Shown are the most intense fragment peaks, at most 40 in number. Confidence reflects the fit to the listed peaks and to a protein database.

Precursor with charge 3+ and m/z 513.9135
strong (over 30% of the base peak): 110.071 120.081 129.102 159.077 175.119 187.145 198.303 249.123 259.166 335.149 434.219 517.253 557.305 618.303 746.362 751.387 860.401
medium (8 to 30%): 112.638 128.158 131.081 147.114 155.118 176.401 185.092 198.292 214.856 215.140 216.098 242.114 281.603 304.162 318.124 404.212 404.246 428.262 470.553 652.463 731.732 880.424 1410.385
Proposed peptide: [+57.0215]-TGTLTTNQMTVC[+57.0215]R
Match probability: 0.60
Alternative assignments: TGTLTTNQM[+57.0215]TVC[+57.0215]R (confidence 0.15)
Localization is not certain.
Precursor neutral mass: 1538.719 Da
Explained peaks (top candidate):
mz,ion
131.081,a1
159.077,b1
175.119,y1
216.098,b2
318.124,y2-NH3
335.149,y2
434.219,y3
517.253,y4-H2O
746.362,b7

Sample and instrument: The sample was taken from Schistosoma mansoni. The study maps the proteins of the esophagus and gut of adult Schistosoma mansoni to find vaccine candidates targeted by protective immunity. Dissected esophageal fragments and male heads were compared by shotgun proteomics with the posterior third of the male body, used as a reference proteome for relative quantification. Conditions of this sample: material: esophageal fragment; time: adult, 45 days after mouse infection. Enzyme: trypsin.